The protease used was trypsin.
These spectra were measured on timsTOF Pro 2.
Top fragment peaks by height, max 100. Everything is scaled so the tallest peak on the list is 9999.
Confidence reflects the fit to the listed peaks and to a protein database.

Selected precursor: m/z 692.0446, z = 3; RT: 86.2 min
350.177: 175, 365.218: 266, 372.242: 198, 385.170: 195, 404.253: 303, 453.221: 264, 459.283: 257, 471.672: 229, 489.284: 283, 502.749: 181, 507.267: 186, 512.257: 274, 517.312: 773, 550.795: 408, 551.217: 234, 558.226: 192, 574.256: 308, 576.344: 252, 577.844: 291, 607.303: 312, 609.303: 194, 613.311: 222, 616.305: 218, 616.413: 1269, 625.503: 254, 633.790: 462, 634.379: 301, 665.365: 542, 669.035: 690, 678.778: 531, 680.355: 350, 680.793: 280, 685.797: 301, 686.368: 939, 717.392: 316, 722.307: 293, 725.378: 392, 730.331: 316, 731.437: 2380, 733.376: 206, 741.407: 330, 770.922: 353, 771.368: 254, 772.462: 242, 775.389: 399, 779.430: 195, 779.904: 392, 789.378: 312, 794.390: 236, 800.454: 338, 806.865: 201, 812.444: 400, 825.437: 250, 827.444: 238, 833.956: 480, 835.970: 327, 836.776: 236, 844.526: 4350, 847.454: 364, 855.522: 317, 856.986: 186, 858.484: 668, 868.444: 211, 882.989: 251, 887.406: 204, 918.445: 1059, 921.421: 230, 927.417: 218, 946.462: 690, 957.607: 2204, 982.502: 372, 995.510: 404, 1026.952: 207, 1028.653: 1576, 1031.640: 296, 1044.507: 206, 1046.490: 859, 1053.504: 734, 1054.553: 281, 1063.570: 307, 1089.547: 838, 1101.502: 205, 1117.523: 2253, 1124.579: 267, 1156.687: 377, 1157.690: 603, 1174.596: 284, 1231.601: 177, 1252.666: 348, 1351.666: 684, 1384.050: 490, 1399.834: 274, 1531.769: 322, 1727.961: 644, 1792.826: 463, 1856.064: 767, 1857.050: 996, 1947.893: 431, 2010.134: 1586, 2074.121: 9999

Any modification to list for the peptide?
Yes. To report: oxidation on M2.

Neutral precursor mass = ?
The calculation (m/z − 1.00728) × 3 returns 2073.112 Da.

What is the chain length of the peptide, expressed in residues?
Length: 19 residues.

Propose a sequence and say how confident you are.
AM(ox)KGIGTNEQAIIDVLTKR
Assignment confidence: very strong, 99%

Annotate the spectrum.
parent = 2074.121, y7 = 844.526, y6 = 731.437, b11 = 1117.523, y8 = 957.607, y9 = 1028.653, y5 = 616.413, b9 = 918.445, parent-NH3 3+ = 686.368, b10 = 1046.490, y17 = 1856.064, y16 = 1727.961, y10 = 1156.687, y14-NH3 2+ = 770.922, y15 2+ = 835.970, b12-NH3 2+ = 607.303, b8 = 789.378, y11-H2O 2+ = 634.379, b8-H2O = 771.368, b16-NH3 2+ = 827.444, y14 2+ = 779.430

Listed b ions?
b8, b9, b10 and b11.

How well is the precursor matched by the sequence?
Since the calculated m/z is 692.0490, the error works out to -6.4 ppm.

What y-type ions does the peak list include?
y5, y6, y7, y8, y9, y10, y14, y15, y16 and y17.